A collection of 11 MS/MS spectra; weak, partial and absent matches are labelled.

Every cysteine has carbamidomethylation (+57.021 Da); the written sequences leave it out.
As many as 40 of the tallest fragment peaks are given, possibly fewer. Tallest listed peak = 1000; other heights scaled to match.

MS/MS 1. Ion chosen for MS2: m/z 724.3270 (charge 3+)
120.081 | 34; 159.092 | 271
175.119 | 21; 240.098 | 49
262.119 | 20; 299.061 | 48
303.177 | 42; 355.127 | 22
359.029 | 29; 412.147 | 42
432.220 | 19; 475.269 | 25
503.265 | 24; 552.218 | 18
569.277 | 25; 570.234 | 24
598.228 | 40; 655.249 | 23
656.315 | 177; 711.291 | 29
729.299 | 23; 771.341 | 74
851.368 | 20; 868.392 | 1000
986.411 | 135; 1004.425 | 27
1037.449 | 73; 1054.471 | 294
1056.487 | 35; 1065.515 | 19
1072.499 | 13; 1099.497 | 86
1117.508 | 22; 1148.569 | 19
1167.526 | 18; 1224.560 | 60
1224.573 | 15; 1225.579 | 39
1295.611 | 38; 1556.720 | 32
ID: QQDGWGGFAGLWPDSHEQR
Estimated confidence: 99%
Labelled peaks: 120.081 (imm. F) | 159.092 (imm. W) | 175.119 (y1) | 240.098 (b2-NH3) | 262.119 (internal GGF) | 303.177 (y2) | 355.127 (b3-NH3) | 412.147 (b4-NH3) | 432.220 (y3) | 569.277 (y4) | 598.228 (b5-NH3) | 655.249 (b6-NH3) | 656.315 (y5) | 711.291 (b7-H2O) | 729.299 (b7) | 771.341 (y6) | 851.368 (y7-NH3) | 868.392 (y7) | 986.411 (b10-H2O) | 1004.425 (b10) | 1037.449 (y8-NH3) | 1054.471 (y8) | 1099.497 (b11-H2O) | 1117.508 (b11) | 1224.573 (y10) | 1295.611 (y11) | 1556.720 (y14)

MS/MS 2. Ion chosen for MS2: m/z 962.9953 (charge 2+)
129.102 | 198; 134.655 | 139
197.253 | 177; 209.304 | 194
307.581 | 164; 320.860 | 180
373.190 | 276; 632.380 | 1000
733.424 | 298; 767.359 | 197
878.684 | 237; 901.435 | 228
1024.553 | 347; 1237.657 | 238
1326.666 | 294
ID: KGEMIENVYQTPFGALK
Estimated confidence: 90%
Labelled peaks: 129.102 (y1-H2O) | 632.380 (y6) | 733.424 (y7) | 901.435 (b8) | 1024.553 (y9) | 1237.657 (y11)

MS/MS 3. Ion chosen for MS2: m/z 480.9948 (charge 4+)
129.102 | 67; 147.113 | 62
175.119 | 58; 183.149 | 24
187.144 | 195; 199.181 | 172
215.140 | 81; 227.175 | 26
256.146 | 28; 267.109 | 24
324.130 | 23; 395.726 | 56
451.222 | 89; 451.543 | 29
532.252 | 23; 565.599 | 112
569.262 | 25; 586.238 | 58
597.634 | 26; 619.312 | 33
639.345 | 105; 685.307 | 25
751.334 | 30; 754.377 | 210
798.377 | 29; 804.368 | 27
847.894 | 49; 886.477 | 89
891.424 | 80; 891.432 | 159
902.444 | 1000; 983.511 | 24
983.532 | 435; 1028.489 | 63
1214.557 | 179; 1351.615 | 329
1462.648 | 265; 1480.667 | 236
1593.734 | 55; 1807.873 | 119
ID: LLTLEHGEHHDSTLYR
Estimated confidence: 99%
Labelled peaks: 175.119 (y1) | 187.144 (internal LT-CO) | 199.181 (a2) | 215.140 (internal LT) | 227.175 (b2) | 267.109 (internal EH) | 324.130 (internal EHG) | 565.599 (y14(3+)) | 639.345 (y5) | 754.377 (y6) | 847.894 (y14(2+)) | 891.432 (y7) | 1028.489 (y8) | 1214.557 (y10) | 1351.615 (y11) | 1462.648 (y12-H2O) | 1480.667 (y12) | 1593.734 (y13) | 1807.873 (y15)

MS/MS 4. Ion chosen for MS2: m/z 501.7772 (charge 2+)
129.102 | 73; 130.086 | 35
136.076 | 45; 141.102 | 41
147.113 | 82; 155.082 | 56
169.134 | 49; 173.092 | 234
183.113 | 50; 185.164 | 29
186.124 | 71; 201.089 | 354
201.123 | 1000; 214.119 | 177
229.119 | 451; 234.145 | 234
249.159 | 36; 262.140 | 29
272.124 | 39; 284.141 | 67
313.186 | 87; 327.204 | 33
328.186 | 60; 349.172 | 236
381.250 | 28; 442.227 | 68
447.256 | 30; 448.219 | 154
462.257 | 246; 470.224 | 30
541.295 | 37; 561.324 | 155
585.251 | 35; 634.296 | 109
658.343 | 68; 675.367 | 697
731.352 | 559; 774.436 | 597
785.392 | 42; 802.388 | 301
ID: DLVNVIDSK
Estimated confidence: 99%
Labelled peaks: 129.102 (y1-H2O) | 130.086 (y1-NH3) | 147.113 (y1) | 186.124 (internal VN-CO) | 201.123 (a2) | 214.119 (internal VN) | 229.119 (b2) | 234.145 (y2) | 313.186 (internal VNV) | 327.204 (internal LVN) | 328.186 (b3) | 349.172 (y3) | 442.227 (b4) | 462.257 (y4) | 541.295 (b5) | 561.324 (y5) | 658.343 (y6-NH3) | 675.367 (y6) | 774.436 (y7)

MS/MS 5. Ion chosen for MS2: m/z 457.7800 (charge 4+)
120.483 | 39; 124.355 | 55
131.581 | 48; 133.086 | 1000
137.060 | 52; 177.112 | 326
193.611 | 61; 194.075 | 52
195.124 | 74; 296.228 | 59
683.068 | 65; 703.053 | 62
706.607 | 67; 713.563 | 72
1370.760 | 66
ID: no peptide assigned

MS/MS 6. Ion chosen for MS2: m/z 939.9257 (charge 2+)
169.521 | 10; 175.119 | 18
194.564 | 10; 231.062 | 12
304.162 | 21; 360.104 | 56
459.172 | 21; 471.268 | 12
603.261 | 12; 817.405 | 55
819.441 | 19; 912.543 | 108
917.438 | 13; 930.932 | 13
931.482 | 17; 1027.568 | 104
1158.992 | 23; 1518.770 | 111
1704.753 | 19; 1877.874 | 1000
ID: no reliable match

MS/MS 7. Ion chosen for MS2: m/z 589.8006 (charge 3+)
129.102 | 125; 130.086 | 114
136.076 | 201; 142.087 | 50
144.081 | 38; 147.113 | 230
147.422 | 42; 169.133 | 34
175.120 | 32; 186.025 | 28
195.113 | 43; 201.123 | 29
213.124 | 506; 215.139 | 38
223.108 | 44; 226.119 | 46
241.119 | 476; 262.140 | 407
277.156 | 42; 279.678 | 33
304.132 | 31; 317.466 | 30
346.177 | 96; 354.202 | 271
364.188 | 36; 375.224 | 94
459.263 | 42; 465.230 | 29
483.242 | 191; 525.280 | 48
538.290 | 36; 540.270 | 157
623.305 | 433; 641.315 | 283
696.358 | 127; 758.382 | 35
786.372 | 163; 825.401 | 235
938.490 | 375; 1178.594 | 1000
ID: none found

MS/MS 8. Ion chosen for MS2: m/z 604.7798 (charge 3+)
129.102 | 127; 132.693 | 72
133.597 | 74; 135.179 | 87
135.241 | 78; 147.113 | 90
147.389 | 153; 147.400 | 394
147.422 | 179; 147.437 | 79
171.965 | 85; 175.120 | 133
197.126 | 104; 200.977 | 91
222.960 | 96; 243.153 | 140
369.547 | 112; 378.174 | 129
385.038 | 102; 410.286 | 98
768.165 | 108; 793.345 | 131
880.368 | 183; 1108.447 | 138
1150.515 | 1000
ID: unidentified

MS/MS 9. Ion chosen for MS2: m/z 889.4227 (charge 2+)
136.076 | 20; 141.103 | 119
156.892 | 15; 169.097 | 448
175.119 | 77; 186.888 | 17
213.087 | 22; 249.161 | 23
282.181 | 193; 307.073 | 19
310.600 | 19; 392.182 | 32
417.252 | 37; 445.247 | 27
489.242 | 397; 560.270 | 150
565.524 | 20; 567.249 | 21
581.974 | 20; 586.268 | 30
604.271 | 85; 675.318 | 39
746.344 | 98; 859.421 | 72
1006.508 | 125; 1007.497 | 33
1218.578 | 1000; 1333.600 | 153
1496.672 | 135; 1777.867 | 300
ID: unknown

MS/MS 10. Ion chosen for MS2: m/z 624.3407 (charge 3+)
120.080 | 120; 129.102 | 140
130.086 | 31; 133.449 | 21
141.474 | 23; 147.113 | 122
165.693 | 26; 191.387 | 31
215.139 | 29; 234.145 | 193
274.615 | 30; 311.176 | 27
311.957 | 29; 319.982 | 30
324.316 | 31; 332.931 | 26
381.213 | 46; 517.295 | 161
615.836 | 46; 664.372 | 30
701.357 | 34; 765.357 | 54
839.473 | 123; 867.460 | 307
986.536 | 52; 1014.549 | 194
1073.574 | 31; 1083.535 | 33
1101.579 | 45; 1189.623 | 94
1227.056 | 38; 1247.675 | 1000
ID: no peptide assigned

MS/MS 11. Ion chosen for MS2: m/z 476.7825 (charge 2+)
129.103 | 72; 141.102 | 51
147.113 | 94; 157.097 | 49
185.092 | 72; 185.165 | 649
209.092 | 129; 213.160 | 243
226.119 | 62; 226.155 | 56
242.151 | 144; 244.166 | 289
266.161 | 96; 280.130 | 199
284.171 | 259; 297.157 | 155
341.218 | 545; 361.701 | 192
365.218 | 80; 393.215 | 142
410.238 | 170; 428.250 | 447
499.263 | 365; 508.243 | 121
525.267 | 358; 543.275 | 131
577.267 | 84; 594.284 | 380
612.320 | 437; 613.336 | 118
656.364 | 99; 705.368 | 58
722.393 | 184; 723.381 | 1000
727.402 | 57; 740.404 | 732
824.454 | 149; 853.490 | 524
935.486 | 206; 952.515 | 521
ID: VLQLSQHK
Estimated confidence: 95%
Labelled peaks: 129.103 (y1-H2O) | 147.113 (y1) | 185.165 (a2) | 213.160 (b2) | 242.151 (internal LQ) | 266.161 (y2-H2O) | 284.171 (y2) | 341.218 (b3) | 361.701 (y6-H2O(2+)) | 499.263 (y4) | 722.393 (y6-H2O) | 723.381 (y6-NH3) | 740.404 (y6) | 853.490 (y7)

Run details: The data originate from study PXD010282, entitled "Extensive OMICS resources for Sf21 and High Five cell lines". Species in the dataset: Spodoptera frugiperda and Trichoplusia ni. Protein cleavage by trypsin. Fragment peaks have been charge-reduced to 1+ wherever their charge could be determined.